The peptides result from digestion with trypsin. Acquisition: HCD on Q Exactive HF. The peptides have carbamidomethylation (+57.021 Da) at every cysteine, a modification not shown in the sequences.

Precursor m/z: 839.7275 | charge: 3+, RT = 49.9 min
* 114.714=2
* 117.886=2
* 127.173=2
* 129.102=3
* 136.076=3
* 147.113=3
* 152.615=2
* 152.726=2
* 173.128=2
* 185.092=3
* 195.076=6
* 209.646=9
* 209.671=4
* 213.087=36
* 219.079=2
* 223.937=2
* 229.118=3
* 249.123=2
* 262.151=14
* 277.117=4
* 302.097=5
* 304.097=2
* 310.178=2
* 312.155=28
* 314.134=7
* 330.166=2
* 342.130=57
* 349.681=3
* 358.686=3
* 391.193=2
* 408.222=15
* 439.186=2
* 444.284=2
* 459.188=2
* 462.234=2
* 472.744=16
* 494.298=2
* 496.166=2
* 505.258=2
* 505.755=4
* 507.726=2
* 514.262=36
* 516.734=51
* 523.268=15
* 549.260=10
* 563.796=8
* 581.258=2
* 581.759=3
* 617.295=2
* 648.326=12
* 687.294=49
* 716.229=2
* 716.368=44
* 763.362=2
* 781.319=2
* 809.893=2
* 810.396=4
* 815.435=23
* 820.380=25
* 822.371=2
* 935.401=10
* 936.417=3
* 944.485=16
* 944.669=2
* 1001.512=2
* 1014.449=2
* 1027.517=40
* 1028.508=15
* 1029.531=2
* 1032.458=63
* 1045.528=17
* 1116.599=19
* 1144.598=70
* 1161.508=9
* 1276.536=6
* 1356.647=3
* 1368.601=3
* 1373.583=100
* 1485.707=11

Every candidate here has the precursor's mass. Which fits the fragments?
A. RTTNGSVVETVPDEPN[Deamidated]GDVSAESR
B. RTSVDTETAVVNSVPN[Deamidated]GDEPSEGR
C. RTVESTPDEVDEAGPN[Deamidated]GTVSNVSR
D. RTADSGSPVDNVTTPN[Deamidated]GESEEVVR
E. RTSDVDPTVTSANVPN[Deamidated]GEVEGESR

A, namely RTTNGSVVETVPDEPN[Deamidated]GDVSAESR. Series b and y, matched ions: 26 for A, 0 for B, 1 for C, 0 for D and 2 for E.

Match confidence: almost certain
Peak identities:
* 262.151 = y2
* 391.193 = y3
* 462.234 = y4
* 549.260 = y5
* 648.326 = y6
* 763.362 = y7
* 820.380 = y8
* 935.401 = y9
* 1032.458 = y10
* 516.734 = y10++
* 1161.508 = y11
* 581.258 = y11++
* 1276.536 = y12
* 1373.583 = y13
* 687.294 = y13++
* 617.295 = b6
* 716.368 = b7
* 358.686 = b7++
* 815.435 = b8
* 408.222 = b8++
* 944.485 = b9
* 472.744 = b9++
* 1045.528 = b10
* 523.268 = b10++
* 1144.598 = b11
* 1485.707 = b14
* 1014.449 = y10-H2O
* 507.726 = y10-H2O++
* 349.681 = b7-H2O++
* 1027.517 = b10-H2O
* 1028.508 = b10-NH3
* 514.262 = b10-H2O++
* 563.796 = b11-H2O++
* 1116.599 = a11
* 185.092 = int. PD-CO
* 213.087 = int. PD
* 229.118 = int. VE
* 312.155 = int. VPD
* 330.166 = int. VET
* 342.130 = int. PDE
* 581.759 = y11++ M+1